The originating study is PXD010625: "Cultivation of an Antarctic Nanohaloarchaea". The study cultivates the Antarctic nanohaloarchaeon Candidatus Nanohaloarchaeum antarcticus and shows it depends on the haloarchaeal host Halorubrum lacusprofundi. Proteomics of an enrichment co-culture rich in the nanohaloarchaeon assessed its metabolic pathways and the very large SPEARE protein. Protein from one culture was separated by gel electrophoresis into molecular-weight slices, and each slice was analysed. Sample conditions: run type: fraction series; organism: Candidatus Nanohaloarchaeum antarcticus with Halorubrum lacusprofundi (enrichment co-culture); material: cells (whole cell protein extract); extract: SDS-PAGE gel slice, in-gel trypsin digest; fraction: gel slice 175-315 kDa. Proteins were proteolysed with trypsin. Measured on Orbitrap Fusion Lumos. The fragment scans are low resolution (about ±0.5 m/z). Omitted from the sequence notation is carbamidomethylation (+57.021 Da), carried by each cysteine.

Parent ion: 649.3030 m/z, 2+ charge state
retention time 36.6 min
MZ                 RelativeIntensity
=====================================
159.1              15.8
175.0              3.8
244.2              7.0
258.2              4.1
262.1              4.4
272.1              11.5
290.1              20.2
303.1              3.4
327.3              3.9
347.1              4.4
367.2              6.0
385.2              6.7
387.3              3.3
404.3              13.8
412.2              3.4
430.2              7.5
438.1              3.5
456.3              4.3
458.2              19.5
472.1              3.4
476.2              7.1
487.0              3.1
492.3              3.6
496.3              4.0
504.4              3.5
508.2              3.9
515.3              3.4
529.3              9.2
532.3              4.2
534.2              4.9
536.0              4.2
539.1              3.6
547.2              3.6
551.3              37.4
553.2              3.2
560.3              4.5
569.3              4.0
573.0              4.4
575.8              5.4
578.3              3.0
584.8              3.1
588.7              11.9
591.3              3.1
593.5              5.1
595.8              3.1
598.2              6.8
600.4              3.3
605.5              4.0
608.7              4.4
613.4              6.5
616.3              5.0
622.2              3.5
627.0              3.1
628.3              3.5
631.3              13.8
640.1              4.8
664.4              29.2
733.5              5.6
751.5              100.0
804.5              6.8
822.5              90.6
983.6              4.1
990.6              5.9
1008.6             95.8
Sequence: ECWASLFTQR, probability 99%
Modified residues: only the fixed ones; Chemical formula: C57H84N16O17S; Calculated mass: 1296.5921 Da; Error: -0.5 ppm; Bond coverage: 7 of 9; Measured neutral mass: 1296.591 Da; Residues the ladder does not order: T8-R10
Fragment ions: y3 404.3; y4 551.3; y5 664.4; y6 751.5; y7 822.5; y8 1008.6; y9²⁺ 584.8; b2 290.1; b3 476.2; b4 547.2; y3-NH3 387.3; y6-H2O 733.5; y7-H2O 804.5; y8-H2O 990.6; b2-H2O 272.1; b3-H2O 458.2; b4-H2O 529.3; b5-H2O 616.3; a2 262.1; immonium W 159.1